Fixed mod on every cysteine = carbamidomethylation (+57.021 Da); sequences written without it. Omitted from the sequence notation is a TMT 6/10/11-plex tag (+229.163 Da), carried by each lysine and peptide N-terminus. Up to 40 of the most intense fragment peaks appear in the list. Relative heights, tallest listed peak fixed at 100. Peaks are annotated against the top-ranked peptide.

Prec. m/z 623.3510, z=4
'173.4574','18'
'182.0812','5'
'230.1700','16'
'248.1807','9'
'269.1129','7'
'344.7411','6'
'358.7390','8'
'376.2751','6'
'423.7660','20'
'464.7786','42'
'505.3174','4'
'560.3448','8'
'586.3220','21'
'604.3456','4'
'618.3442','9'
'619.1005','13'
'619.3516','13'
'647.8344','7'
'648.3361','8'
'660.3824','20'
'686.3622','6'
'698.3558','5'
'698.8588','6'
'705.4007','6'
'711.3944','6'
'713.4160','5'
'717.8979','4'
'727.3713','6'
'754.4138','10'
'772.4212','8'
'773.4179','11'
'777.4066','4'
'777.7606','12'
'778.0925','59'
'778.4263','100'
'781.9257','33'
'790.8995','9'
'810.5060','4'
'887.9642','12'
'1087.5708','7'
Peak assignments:
b(4)++ 464.7786
y(10)++ 781.9257
b(6)++ 586.3220
y(8)++ 660.3824
cleaved tag 230.1700
parent-NH3++++ 619.1005
parent-NH3++++ isotope 619.3516
y(12)++ 887.9642
y(10)-NH3++ 773.4179
y(6)++ 560.3448
b(2)++ 358.7390
b(8)++ 686.3622
y(1) 376.2751
y(4) 705.4007
y(13)+++ 711.3944
y(2) 505.3174
y(9)++ 717.8979
Leading candidate: EKPDQDAEGKAEEK
Chance of being right: 99%
PTMs: only the fixed ones
Molecular formula: C96[13C]16H184N22[15N]4O36
Theoretical neutral mass: 2489.3785 Da
Precursor mass error: -1.4 ppm
Backbone bonds with an ion: 9 of 13
Source protein: Brain acid soluble protein 1 (BASP1, P80723)
Organism: Homo sapiens
Order taken from the database: P3-D4, A7-E8, G9-K10, A11-E12

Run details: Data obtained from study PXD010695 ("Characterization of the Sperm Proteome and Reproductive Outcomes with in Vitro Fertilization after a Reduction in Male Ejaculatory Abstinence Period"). Source organism: Homo sapiens. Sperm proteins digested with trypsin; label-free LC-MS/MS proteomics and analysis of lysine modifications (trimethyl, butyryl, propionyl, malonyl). Conditions of this sample: material: sperm from semen; clinical group: normal. Enzyme: trypsin. Instrument and fragmentation method: Orbitrap Fusion, HCD.